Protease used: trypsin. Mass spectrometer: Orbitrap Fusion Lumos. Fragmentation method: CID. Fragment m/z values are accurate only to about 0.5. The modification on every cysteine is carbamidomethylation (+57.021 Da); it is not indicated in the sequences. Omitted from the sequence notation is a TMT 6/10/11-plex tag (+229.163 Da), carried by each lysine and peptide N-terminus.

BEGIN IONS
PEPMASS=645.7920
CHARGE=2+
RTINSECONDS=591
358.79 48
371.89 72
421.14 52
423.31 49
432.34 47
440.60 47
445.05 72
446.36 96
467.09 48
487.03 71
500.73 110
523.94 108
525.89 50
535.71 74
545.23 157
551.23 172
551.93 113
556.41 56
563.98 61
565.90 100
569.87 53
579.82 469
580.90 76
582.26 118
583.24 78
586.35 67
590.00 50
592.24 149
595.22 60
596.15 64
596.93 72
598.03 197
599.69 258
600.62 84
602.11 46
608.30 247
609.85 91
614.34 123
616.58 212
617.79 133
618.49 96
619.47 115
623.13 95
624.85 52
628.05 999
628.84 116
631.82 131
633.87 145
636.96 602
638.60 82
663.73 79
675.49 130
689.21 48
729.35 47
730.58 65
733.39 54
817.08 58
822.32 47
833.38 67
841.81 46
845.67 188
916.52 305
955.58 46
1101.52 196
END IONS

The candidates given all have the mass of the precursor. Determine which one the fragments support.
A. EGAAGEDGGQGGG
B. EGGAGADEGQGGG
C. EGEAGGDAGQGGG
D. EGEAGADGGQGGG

Candidate C, EGEAGGDAGQGGG. Matched b and y ions stand at 6 for A, 4 for B, 10 for C and 8 for D.

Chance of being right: 99%
Labelled peaks:
446.36 → y6
618.49 → y8
675.49 → y9
545.23 → b3
616.58 → b4
730.58 → b6
916.52 → b8
1101.52 → b10
729.35 → y10-NH3
955.58 → b9-H2O
636.96 → precursor-H2O++